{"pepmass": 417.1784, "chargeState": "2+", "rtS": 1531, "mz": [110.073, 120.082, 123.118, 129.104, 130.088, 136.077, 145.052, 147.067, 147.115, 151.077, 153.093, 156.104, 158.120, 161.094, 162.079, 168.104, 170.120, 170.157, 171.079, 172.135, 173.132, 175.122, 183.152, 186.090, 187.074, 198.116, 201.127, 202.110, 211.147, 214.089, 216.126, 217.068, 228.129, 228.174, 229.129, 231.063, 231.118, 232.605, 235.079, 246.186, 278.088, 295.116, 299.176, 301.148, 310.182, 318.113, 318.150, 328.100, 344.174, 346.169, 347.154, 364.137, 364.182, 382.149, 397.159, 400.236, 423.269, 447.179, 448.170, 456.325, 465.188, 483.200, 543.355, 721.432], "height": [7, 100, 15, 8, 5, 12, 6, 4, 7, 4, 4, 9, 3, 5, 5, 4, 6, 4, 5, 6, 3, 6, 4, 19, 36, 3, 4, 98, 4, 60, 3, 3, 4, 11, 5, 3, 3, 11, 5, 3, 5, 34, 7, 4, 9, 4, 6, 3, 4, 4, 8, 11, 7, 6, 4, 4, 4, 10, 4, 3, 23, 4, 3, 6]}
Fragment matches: b2 +FM[Oxidation] 295.12, b3 +S 382.15, b4 +T 483.20, y2-NH3 187.07, b3-H2O 364.14, b4-H2O 465.19, imm. F 120.08
Top hit: FM[Oxidation]STFQG [moderate, 75%]
Neutral mass: 832.342 Da

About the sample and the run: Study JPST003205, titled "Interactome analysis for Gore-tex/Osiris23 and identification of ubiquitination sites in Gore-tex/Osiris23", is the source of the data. organism=Drosophila melanogaster. Sample details: strain: Schneider 2 (S2) cells; material: cultured cells; medium: Sf-900II serum-free medium. The protease here was trypsin.